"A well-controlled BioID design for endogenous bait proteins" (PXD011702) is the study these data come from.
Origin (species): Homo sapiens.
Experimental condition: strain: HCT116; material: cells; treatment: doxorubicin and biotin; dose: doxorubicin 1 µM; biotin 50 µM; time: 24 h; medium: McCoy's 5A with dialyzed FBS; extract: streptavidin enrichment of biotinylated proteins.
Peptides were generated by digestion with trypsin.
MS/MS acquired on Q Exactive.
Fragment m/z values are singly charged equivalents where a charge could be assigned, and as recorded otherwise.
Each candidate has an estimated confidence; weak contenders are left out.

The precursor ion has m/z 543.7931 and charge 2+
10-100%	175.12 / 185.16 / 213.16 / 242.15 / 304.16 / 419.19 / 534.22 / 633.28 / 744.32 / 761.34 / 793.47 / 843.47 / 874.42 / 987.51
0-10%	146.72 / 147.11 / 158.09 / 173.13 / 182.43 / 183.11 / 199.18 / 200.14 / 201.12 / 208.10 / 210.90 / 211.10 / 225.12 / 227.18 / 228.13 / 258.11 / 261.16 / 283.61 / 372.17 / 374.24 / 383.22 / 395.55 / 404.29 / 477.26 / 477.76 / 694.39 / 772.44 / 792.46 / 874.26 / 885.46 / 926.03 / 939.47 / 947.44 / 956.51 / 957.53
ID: VLLQVDDER
Confidence: 0.99
PTMs: none | Precursor error: -0.0 ppm | Intensity explained: 74% | Cleavages seen: 8 of 8 | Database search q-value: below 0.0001 | Peptide ends: one end was not made by the enzyme | Residues whose order the peaks leave open: none
What each peak is:
874.42  y7
761.34  y6
633.28  y5
185.16  a2
213.16  b2
304.16  y2
242.15  int LQ
744.32  y6-NH3
175.12  y1
534.22  y4
419.19  y3
987.51  y8
199.18  int LL-CO
372.17  y6-H2O²⁺
200.14  int QV-CO
228.13  int QV
227.18  int LL
158.09  y1-NH3